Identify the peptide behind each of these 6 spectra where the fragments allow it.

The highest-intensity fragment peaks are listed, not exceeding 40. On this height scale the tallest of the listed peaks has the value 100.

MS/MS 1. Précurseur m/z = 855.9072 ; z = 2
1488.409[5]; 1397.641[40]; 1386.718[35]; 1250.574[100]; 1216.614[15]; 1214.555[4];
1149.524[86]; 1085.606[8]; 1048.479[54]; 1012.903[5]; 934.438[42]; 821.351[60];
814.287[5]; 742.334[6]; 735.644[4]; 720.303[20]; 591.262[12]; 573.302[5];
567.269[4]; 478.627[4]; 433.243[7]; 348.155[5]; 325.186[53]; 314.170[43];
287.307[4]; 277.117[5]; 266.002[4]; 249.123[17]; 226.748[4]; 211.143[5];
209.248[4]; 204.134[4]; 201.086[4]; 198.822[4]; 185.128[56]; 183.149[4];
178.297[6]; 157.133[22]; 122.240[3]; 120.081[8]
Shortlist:
- IAEFTTNLTEEEEK(+57.02) [30%]
- IAEFTTNLTEEEE(+57.02)K [15%]
- IAEFTTNLTEE(+57.02)EEK [15%]
- IAEFTTNLTEEE(+57.02)EK [15%]
Localization is not certain.
Marked peaks for the leading candidate: 120.081 -> immonium F | 157.133 -> a2 | 185.128 -> b2 | 201.086 -> internal AE | 204.134 -> y1 | 249.123 -> internal FT | 277.117 -> internal EF | 314.170 -> b3 | 348.155 -> internal AEF | 591.262 -> y4 | 720.303 -> y5 | 821.351 -> y6 | 934.438 -> y7 | 1048.479 -> y8 | 1149.524 -> y9 | 1250.574 -> y10 | 1397.641 -> y11

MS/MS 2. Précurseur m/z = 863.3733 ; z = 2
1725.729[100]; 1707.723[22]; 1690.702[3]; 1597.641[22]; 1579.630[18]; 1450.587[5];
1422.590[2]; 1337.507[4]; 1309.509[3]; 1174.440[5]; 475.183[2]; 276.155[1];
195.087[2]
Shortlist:
- GHENVEAAQAEYIEK and a calcium ion in place of two protons (+37.947 Da), position not fixed by the fragments [40%]
Marked peaks: 195.087 -> b2 | 276.155 -> y2 | 1174.440 -> b11 | 1309.509 -> a12 | 1337.507 -> b12 | 1422.590 -> a13 | 1450.587 -> b13 | 1579.630 -> b14 | 1725.729 -> parent

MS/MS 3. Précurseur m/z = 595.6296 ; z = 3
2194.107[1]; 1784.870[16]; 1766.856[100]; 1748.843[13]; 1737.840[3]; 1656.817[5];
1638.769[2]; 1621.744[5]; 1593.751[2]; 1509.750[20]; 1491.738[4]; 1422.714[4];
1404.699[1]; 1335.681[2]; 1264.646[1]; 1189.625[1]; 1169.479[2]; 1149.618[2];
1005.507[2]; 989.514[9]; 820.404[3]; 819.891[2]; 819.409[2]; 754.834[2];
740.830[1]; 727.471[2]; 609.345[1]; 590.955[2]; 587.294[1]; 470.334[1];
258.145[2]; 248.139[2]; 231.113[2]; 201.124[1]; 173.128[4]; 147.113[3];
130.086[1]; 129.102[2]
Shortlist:
- QFSSADEAALKEPIIK and a calcium ion in place of two protons (+37.947 Da), position not fixed by the fragments [90%]
Source protein: Methylcrotonoyl-CoA carboxylase beta chain, mitochondrial (MCCC2, Q9HCC0)
Species: Homo sapiens
Marked peaks: 129.102 -> y1-H2O | 130.086 -> y1-NH3 | 147.113 -> y1 | 248.139 -> a2 | 470.334 -> y4 | 727.471 -> y6 | 754.834 -> b14-NH3++ | 819.891 -> b15++ | 820.404 -> y15-NH3++ | 1149.618 -> y10 | 1169.479 -> b11-NH3 | 1264.646 -> y11 | 1335.681 -> y12 | 1404.699 -> y13-H2O | 1422.714 -> y13 | 1491.738 -> y14-H2O | 1509.750 -> y14 | 1621.744 -> b15-NH3 | 1638.769 -> b15 | 1656.817 -> y15 | 1784.870 -> parent

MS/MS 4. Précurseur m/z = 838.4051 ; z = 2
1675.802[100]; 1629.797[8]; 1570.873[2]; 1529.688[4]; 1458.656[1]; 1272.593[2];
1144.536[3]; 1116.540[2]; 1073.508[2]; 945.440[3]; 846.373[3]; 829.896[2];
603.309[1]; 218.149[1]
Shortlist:
- SRWETGEVQAQS(+27.99)AAK [90%]
Molecular formula: C70H110N22O26
Mass error: -0.3 ppm
Source protein: Lymphocyte-specific protein 1 (LSP1, P33241)
Species: Homo sapiens
Marked peaks: 218.149 -> y2 | 603.309 -> y6 | 829.896 -> parent-NH3++ | 846.373 -> b7 | 945.440 -> b8 | 1073.508 -> b9 | 1116.540 -> a10 | 1144.536 -> b10 | 1272.593 -> b11 | 1458.656 -> b13 | 1529.688 -> b14 | 1675.802 -> parent

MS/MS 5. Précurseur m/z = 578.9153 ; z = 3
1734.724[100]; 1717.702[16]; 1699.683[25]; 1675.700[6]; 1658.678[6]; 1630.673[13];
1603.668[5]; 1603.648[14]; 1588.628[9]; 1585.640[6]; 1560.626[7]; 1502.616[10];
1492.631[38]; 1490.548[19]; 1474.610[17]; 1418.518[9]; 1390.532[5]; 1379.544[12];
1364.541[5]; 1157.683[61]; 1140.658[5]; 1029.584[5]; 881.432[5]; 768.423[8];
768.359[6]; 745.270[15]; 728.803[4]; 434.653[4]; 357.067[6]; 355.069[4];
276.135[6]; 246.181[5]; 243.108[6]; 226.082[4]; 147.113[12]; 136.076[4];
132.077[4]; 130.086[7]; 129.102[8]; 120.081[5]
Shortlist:
- NQLEESEFTC(+57.02)AAAVK plus a calcium ion in place of two protons (+37.947 Da), site not determined [40%]
Marked peaks: 120.081 -> immonium F | 129.102 -> y1-H2O | 130.086 -> y1-NH3 | 147.113 -> y1 | 226.082 -> b2-NH3 | 243.108 -> b2 | 246.181 -> y2 | 1379.544 -> y12 | 1390.532 -> a12 | 1418.518 -> b12 | 1474.610 -> y13-H2O | 1492.631 -> y13 | 1560.626 -> a14 | 1588.628 -> b14 | 1603.668 -> y14-NH3 | 1734.724 -> parent

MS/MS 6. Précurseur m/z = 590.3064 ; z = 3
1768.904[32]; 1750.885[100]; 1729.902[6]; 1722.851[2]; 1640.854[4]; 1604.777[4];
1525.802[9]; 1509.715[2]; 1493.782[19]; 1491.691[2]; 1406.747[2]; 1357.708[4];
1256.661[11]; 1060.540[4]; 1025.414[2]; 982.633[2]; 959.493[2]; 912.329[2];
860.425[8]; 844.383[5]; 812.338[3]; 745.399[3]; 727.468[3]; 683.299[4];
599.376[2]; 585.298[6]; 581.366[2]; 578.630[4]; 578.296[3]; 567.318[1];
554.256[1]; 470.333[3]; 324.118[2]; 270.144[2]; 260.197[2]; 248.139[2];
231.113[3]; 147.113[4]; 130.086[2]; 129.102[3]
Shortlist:
- QFSSADEAALKEPIIK + a sodium ion in place of a proton (+21.982 Da) (site open) [90%]
Source protein: Methylcrotonoyl-CoA carboxylase beta chain, mitochondrial (MCCC2, Q9HCC0)
Species: Homo sapiens
Marked peaks: 129.102 -> y1-H2O | 130.086 -> y1-NH3 | 147.113 -> y1 | 248.139 -> a2 | 260.197 -> y2 | 470.333 -> y4 | 581.366 -> y5-H2O | 599.376 -> y5 | 727.468 -> y6 | 912.329 -> b9-NH3 | 982.633 -> y9 | 1025.414 -> b10-NH3 | 1406.747 -> y13 | 1491.691 -> b14-H2O | 1493.782 -> y14 | 1509.715 -> b14 | 1604.777 -> b15-H2O | 1640.854 -> y15 | 1768.904 -> parent

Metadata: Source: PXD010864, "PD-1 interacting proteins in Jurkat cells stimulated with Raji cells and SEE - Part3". Source organism: Homo sapiens. Cleaved with trypsin. Data were collected on Orbitrap Fusion Lumos. Multiply charged fragments may be listed at their singly charged m/z, since the data were charge-deconvoluted.